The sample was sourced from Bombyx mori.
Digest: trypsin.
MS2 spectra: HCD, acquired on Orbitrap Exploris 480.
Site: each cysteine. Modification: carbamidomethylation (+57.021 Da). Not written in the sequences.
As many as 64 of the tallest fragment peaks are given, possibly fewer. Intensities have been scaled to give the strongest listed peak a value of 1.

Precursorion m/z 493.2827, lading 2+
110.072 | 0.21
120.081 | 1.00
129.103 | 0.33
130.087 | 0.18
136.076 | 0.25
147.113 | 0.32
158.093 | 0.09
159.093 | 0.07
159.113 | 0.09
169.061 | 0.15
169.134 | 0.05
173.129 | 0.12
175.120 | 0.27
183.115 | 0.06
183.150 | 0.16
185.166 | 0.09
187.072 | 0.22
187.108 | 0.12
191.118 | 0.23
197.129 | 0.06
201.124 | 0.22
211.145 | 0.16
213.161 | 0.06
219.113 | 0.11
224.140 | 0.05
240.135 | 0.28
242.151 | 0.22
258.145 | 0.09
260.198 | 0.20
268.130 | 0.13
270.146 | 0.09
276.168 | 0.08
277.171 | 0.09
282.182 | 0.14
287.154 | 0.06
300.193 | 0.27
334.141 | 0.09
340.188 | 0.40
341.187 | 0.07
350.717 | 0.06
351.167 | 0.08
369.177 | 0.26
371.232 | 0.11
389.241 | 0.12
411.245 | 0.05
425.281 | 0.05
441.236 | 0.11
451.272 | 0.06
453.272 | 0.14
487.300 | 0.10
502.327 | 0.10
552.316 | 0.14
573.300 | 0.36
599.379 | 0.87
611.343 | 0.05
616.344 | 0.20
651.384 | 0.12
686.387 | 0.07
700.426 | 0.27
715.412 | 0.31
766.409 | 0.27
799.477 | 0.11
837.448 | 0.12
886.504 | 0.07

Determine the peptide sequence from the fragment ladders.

The precursor at m/z 493.2827, charge 2+, has a neutral mass of 984.551 Da.

From a start of water plus a proton (19.018), the y ions read from the C-terminal end:
y1 147.113: +128.095 = K
y2 260.198: +113.085 = L/I
y3 389.241: +129.043 = E
y4 502.327: +113.086 = L/I
y5 599.379: +97.052 = P
y6 700.426: +101.047 = T
Going from the last y ion to the whole peptide (MH+): 285.13 = a gap that may be E + R, or V + W (this step gives no order)

From these steps alone: <285.13>TPLELK. Any L could be I.

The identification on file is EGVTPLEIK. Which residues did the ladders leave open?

- EGV: calculated 285.132, observed 285.13
The peptide's calculated mass is 984.549 Da.

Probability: 99%
Peak annotations: 129.103 y1-H2O | 130.087 y1-NH3 | 147.113 y1 | 169.061 b2-H2O | 187.072 b2 | 258.145 a3 | 260.198 y2 | 268.130 b3-H2O | 300.193 y5++ | 340.188 int PLE | 350.717 y6++ | 369.177 b4-H2O | 371.232 y3-H2O | 389.241 y3 | 441.236 int TPLE | 453.272 int PLEI | 502.327 y4 | 599.379 y5 | 700.426 y6